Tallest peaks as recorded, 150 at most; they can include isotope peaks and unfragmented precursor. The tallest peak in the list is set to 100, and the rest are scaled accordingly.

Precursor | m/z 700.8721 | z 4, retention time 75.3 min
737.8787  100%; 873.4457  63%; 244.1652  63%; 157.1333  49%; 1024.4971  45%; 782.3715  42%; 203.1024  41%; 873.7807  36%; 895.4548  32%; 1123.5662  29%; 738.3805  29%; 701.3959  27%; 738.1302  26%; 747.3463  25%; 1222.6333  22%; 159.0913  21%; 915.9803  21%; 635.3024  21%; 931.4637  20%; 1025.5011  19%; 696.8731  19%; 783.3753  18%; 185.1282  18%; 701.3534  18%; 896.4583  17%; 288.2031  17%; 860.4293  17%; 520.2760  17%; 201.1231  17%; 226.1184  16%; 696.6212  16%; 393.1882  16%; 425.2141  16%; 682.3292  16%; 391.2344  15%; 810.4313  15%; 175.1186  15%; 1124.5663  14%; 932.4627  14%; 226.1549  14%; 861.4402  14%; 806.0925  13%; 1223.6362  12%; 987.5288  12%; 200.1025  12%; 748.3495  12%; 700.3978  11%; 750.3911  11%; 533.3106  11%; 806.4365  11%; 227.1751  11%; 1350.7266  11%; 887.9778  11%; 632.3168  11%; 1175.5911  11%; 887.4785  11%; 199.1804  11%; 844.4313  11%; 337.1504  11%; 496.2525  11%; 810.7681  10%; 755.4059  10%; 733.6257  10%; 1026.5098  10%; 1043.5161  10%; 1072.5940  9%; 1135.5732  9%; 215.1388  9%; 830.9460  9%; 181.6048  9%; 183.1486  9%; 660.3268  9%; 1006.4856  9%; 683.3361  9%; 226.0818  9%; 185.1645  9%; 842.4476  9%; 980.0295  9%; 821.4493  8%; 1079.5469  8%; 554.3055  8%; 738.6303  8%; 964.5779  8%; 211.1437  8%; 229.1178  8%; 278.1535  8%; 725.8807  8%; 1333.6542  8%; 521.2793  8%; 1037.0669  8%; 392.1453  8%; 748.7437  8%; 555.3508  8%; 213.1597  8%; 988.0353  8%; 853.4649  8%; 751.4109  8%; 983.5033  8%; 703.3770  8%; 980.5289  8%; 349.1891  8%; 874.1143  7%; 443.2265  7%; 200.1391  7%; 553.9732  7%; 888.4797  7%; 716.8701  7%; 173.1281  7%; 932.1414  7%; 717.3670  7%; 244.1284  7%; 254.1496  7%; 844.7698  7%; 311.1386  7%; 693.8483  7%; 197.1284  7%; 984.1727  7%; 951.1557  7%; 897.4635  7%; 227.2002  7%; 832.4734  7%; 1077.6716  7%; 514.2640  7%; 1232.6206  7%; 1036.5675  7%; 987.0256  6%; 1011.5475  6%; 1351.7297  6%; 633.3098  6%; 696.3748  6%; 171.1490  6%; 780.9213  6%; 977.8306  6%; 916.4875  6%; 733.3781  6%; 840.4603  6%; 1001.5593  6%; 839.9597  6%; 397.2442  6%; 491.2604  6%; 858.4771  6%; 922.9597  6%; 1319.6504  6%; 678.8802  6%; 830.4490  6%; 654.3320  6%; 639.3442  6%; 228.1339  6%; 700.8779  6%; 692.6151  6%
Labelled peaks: y2 +PK = 244.17, y3 +F = 391.23, y4 +E = 520.28, y5 +D = 635.30, y6 +F = 782.37, y7 +L = 895.45, y8 +E = 1024.50, y9 +V = 1123.57, y10 +V = 1222.63, y11 +K = 1350.73, y14^2+ +YFI = 887.48, y16^2+ +AQ = 987.03, y20^3+ = 810.43, b4 = 443.23, b5 +A = 514.26, b12^2+ = 725.88, y2-H2O = 226.15, y8-H2O = 1006.49, b2-H2O = 226.08, b4-H2O = 425.21, b5-H2O = 496.25, b6-H2O = 682.33, b11-H2O = 1319.65, b11-H2O^2+ = 660.33, b12-H2O^2+ = 716.87, b13-H2O^2+ = 780.92, b14-H2O^2+ = 830.45, b14-NH3^2+ = 830.95, precursor-H2O^4+ = 696.37, precursor-NH3^4+ = 696.62, int FDE = 392.15, int KAQY = 491.26, imm(W) = 159.09, y4 iso1 = 521.28, b6-H2O iso1 = 683.34, precursor-NH3^4+ iso1 = 696.87, b12-H2O^2+ iso1 = 717.37, y6 iso1 = 783.38, y20^3+ iso1 = 810.77, y14^2+ iso1 = 887.98, y14^2+ iso2 = 888.48, y7 iso1 = 896.46, y7 iso2 = 897.46, y16^2+ iso1 = 987.53, y16^2+ iso2 = 988.04, y8 iso1 = 1025.50, y8 iso2 = 1026.51, y9 iso1 = 1124.57, y10 iso1 = 1223.64, y11 iso1 = 1351.73
ID: ENKAAWKAQYFIKVVELFDEFPK [99%]
Mods: none
Matched intensity: 37%
Bonds covered: 15 of 22
Taxon: Drosophila melanogaster
Measured neutral mass: 2799.459 Da
Stretches of unproven order: E1-K3, W6-K7, A8-Q9, Y10-I12, P22-K23

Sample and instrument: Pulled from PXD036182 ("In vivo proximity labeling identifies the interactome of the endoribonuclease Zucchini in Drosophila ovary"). The sample under study is from Drosophila melanogaster. TurboID proximity labeling in Drosophila ovaries was used to map the proximal proteome of the piRNA biogenesis endoribonuclease Zucchini (Zuc). Biotinylated peptides from ovaries expressing Zuc-TurboID were compared with a control TurboID construct, here a nuclear export signal (NES) TurboID. Digestion: trypsin. Spectra were acquired by HCD fragmentation; the instrument was Orbitrap Eclipse.